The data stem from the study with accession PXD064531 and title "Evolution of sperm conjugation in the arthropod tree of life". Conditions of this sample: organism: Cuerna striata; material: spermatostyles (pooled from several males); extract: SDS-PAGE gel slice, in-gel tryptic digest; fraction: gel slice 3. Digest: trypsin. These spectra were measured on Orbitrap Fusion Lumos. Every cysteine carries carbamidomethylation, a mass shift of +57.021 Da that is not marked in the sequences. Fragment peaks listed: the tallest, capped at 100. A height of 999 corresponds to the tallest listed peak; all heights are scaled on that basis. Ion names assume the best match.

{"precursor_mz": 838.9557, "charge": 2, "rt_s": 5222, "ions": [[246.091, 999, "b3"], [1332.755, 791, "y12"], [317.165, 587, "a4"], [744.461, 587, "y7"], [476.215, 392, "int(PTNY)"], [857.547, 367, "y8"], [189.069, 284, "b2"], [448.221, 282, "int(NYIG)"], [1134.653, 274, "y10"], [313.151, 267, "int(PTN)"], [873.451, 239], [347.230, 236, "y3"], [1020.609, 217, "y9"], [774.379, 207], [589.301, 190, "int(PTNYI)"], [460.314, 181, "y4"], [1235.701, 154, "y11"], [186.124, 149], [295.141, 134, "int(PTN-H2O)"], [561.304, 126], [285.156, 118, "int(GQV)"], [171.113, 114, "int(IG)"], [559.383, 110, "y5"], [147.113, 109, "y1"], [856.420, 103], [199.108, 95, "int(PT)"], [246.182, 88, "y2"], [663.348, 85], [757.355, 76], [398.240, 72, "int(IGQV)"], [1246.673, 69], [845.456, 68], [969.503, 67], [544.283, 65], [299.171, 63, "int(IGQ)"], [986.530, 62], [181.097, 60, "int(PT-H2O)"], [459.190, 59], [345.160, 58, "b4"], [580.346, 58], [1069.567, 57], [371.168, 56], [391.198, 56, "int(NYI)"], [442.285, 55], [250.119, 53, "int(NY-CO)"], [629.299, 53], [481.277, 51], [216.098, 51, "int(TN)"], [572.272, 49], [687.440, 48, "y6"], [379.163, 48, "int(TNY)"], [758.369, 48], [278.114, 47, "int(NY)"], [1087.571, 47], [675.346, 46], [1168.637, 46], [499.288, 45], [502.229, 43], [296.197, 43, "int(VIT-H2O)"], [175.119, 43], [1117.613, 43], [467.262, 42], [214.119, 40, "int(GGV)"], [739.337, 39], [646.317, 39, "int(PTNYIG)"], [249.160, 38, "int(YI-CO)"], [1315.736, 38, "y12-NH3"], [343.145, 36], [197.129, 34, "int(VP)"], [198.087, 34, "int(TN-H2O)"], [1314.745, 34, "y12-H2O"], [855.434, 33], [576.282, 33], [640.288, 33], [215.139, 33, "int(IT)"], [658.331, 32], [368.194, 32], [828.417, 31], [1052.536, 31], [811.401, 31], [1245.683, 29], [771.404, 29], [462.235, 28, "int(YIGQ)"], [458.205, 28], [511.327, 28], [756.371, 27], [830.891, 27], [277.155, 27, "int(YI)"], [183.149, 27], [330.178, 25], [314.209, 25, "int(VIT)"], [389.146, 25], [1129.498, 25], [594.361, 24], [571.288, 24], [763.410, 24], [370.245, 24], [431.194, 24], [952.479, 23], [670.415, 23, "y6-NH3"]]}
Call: MGGVPTNYIGQVITVK
Reliability: near certain
Modifications: none | Formula: C75H125N19O22S | Mass error: +0.1 ppm | Bonds covered: 14 of 15 | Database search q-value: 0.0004 | Protein: succinate dehydrogenase (g.20517, A0A1B6EZ12) | Measured neutral mass: 1675.897 Da | Stretches of unproven order: M1-G2